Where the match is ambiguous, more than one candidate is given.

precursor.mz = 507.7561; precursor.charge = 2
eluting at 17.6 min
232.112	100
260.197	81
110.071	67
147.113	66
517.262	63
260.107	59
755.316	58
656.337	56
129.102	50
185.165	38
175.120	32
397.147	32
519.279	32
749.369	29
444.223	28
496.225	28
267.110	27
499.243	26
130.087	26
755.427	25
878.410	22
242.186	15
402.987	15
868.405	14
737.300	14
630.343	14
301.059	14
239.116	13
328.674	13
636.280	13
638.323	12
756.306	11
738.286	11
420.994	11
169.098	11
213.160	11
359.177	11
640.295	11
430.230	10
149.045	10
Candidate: C[+57.0215]VVHGSDLK
Estimated confidence: firm, 99%
Modifications: carbamidomethylation on C1
Calculated mass: 1013.4964 Da
Precursor mass error: +1.2 ppm
Backbone bonds with an ion: 6 of 8
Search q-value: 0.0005
Termini: one end was not made by the enzyme
Residues whose order the peaks leave open: C1-V2, G5-S6
Assignments: immonium H (110.07) | y1-H2O (129.10) | y1-NH3 (130.09) | y1 (147.11) | a2 (232.11) | y2-H2O (242.19) | b2 (260.11) | y2 (260.20) | y6^2+ (328.67) | b3 (359.18) | int(HGSD) (397.15) | b4 (496.23) | precursor-NH3^2+ (499.24) | y5 (519.28) | y6-H2O (638.32) | b6 (640.30) | y6 (656.34) | b7-H2O (737.30) | b7 (755.32) | b8 (868.41)

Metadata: Species: Homo sapiens. Sample details: material: skin. The sample was digested using trypsin. The peptide ions were fragmented by HCD; the mass spectrometer was Orbitrap Exploris 480.